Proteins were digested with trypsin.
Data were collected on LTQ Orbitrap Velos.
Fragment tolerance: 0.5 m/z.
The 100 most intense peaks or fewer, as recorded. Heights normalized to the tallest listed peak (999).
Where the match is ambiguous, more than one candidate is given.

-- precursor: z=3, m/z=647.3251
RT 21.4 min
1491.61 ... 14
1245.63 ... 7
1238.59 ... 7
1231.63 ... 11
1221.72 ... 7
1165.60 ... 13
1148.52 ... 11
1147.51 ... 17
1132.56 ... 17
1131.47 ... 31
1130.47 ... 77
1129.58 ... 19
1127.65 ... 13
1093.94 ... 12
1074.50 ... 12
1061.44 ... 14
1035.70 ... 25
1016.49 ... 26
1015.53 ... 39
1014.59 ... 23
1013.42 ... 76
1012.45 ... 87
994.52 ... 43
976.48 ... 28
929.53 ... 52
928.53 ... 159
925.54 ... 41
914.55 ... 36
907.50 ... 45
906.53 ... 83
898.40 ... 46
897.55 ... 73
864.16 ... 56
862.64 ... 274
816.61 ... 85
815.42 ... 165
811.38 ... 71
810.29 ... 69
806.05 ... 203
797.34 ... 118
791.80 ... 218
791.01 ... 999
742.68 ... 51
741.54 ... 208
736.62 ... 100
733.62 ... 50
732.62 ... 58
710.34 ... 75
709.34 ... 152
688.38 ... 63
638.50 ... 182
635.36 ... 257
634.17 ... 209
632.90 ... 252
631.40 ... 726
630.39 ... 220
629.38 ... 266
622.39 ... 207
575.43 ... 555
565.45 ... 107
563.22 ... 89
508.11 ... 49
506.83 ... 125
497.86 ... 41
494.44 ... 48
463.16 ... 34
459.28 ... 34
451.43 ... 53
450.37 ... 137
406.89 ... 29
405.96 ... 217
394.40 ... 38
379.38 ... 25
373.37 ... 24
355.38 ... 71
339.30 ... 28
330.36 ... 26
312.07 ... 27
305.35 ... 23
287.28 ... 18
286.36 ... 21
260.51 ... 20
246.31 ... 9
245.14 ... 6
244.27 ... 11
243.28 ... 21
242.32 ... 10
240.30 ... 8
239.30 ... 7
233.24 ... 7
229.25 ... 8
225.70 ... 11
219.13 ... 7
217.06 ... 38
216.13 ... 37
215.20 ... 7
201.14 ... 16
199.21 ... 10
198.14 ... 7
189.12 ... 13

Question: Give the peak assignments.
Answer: 355.38 -> y6++, 405.96 -> y7++, 450.37 -> y3, 451.43 -> y3 isotope, 463.16 -> y8++, 506.83 -> y9++, 565.45 -> y4, 622.39 -> y5, 709.34 -> y6, 710.34 -> y6 isotope, 897.55 -> b16++, 925.54 -> y8, 928.53 -> b8, 929.53 -> b8 isotope, 994.52 -> y9-H2O, 1012.45 -> y9, 1015.53 -> b9, 1016.49 -> b9 isotope, 1130.47 -> b10, 1131.47 -> b10 isotope

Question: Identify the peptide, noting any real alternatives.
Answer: {"TELEKDIVSDTSGDFRK": "98%"}